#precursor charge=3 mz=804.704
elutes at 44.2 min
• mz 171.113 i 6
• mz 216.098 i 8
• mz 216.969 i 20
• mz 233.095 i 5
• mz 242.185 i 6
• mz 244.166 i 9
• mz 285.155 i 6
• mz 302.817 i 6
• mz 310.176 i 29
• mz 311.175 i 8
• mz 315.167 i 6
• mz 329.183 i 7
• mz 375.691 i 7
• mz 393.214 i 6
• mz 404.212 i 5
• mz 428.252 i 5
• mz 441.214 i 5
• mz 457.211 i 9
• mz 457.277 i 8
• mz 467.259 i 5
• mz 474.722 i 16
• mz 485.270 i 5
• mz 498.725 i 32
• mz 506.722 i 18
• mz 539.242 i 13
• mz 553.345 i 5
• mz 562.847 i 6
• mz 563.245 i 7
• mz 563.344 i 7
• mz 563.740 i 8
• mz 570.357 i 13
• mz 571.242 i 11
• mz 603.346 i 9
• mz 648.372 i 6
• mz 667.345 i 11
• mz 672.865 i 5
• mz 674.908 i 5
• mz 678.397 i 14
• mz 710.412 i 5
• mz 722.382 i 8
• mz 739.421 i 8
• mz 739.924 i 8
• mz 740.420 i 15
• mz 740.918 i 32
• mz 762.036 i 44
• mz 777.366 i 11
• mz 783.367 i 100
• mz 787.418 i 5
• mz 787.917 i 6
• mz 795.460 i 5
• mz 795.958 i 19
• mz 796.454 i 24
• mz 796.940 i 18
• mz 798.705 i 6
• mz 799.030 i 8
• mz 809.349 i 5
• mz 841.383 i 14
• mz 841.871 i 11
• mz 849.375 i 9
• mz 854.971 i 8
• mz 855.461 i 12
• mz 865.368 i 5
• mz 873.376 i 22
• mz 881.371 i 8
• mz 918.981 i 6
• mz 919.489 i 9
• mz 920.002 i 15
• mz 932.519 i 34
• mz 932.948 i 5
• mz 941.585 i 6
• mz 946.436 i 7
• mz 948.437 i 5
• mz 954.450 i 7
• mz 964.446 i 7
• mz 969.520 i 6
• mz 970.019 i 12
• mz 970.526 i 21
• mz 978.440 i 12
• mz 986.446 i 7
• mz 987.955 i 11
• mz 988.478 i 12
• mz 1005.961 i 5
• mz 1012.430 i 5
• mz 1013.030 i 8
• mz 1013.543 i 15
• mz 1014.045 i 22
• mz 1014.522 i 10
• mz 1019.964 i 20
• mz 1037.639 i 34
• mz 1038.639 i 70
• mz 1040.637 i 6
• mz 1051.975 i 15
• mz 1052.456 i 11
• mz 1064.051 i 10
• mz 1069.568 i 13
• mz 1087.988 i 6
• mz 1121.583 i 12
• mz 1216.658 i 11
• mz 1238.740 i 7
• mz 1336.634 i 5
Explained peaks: 783.367 [prec-CH4SO+++], 498.725 [b8++], 310.176 [y2+], 873.376 [b14++], 978.440 [b16++], 667.345 [y5+], 603.346 [y5-CH4SO+], 457.211 [y3+], 799.030 [prec-NH3+++], 563.245 [b9++], 375.691 [b6++], 798.705 [prec-H2O+++], 393.214 [y3-CH4SO+], 809.349 [b13++], 441.214 [b7++]
Rank 1: RRGHNEMDEPM[Oxidation]FTQPLM[Oxidation]YK
Match confidence: 55%
Other possibilities: RRGHNEM[Oxidation]DEPMFTQPLM[Oxidation]YK 30%
The doubt is over which residue is modified.
Species: Mus musculus | Neutral mass: 2411.090 Da

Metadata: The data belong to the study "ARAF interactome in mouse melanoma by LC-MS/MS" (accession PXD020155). In terms of species, the sample is from Mus musculus. Conditions of this sample: strain: NRAS-mutated mouse melanoma cells; material: cultured melanoma cells; medium: HAM F-12 with 10% fetal bovine serum; extract: anti-ARAF immunoprecipitation, on-bead tryptic digest. Digested with trypsin. The measurements used Q Exactive HF-X as the mass spectrometer and HCD for fragmentation.